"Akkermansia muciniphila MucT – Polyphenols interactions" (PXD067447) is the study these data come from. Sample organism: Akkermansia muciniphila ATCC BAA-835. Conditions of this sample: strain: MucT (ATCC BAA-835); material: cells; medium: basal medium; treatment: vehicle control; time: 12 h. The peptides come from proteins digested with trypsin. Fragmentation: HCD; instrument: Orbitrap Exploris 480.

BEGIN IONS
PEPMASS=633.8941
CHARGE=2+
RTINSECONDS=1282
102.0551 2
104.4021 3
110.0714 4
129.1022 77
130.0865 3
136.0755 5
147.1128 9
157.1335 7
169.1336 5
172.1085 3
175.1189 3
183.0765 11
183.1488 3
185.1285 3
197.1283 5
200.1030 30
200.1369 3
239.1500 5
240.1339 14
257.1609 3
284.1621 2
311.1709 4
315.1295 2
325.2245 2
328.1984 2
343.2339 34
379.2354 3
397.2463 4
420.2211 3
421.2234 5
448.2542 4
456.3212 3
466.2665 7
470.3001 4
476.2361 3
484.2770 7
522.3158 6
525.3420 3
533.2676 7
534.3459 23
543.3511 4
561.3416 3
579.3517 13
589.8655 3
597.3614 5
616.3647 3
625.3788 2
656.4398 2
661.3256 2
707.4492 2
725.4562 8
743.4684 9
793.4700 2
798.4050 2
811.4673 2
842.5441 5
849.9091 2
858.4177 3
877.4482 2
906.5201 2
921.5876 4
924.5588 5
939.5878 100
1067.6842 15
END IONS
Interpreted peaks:
| m/z | ion |
|---|---|
| 147.1128 | y(1) +K |
| 343.2339 | y(3) +PV |
| 456.3212 | y(4) +I |
| 543.3511 | y(5) +S |
| 656.4398 | y(6) +L |
| 743.4684 | y(7) +S |
| 842.5441 | y(8) +V |
| 939.5878 | y(9) +P |
| 470.3001 | y(9)^2+ |
| 1067.6842 | y(10) +K |
| 534.3459 | y(10)^2+ |
| 200.1030 | b(2) +AQ |
| 328.1984 | b(3) +K |
| 811.4673 | b(8) |
| 924.5588 | b(9) +I |
| 129.1022 | y(1)-H2O |
| 130.0865 | y(1)-NH3 |
| 325.2245 | y(3)-H2O |
| 525.3420 | y(5)-H2O |
| 725.4562 | y(7)-H2O |
| 921.5876 | y(9)-H2O |
| 589.8655 | y(11)-NH3^2+ |
| 183.0765 | b(2)-NH3 |
| 311.1709 | b(3)-NH3 |
| 172.1085 | a(2) |
| 625.3788 | p-NH3^2+ |
| 169.1336 | int PV-CO |
| 197.1283 | int PV |
| 257.1609 | int QK |
| 284.1621 | int PVS |
| 397.2463 | int PVSL |
| 484.2770 | int PVSLS |
| 597.3614 | int PVSLSI |
Best match: AQKPVSLSIPVK
Confidence: 99%
Competing matches: nothing close
Modified residues: none
Monoisotopic mass: 1265.7707 Da
Intensity explained: 75%
Bond coverage: 9 of 11
Species: Akkermansia muciniphila
Residues whose order the peaks leave open: A1-Q2, P10-V11